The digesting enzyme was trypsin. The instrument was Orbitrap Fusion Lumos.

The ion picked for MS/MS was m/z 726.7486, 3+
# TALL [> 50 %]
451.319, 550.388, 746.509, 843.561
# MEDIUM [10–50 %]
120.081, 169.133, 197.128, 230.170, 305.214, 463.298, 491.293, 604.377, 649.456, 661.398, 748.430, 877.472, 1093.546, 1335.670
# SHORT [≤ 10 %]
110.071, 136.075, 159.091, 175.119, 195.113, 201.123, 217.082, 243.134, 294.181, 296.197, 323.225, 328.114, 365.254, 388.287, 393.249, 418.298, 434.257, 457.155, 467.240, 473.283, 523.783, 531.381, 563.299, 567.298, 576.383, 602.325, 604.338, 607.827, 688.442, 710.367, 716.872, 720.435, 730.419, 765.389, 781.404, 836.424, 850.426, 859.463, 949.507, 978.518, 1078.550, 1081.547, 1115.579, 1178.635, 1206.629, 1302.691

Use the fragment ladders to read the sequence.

The precursor appears at m/z 726.7486 with charge 3+; its neutral mass is 2177.224 Da.

In the y series, reading runs from the C-terminus and begins at water plus a proton (19.018):
y1 451.319: +432.301 = K(+304.21)
y2 550.388: +99.069 = V
y3 649.456: +99.068 = V
y4 746.509: +97.053 = P
y5 843.561: +97.052 = P
From the end of the y ladder to the whole peptide (MH+): 1334.67 = residues left unassigned

Start at 1.007 (a proton) and follow the b series from the N-terminus:
b1 491.293: +490.286 = W with the terminal +304.21
b2 604.377: +113.084 = L/I
b3 661.398: +57.021 = G
b4 748.430: +87.032 = S
b5 877.472: +129.042 = E
b6 978.518: +101.046 = T
b7 1093.546: +115.028 = D
b8 1206.629: +113.083 = L/I
b9 1335.670: +129.041 = E

Calculated mass 2177.223 Da; matched peptide [TMTpro]-WIGSETDLEPPVVK[TMTpro]. These steps cannot tell L from I.

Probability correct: 0.99
Fragment ions: 159.091 -> immonium W | 169.133 -> internal PV-CO | 195.113 -> internal PP | 197.128 -> internal PV | 217.082 -> internal SE | 243.134 -> internal LE | 294.181 -> internal PPV | 296.197 -> internal PVV | 305.214 -> cleaved tag | 393.249 -> internal PPVV | 451.319 -> y_1 | 463.298 -> a_1 | 491.293 -> b_1 | 550.388 -> y_2 | 576.383 -> a_2 | 604.377 -> b_2 | 649.456 -> y_3 | 661.398 -> b_3 | 720.435 -> a_4 | 730.419 -> b_4-H2O | 746.509 -> y_4 | 748.430 -> b_4 | 843.561 -> y_5 | 859.463 -> b_5-H2O | 877.472 -> b_5 | 978.518 -> b_6 | 1093.546 -> b_7 | 1178.635 -> a_8 | 1206.629 -> b_8 | 1335.670 -> b_9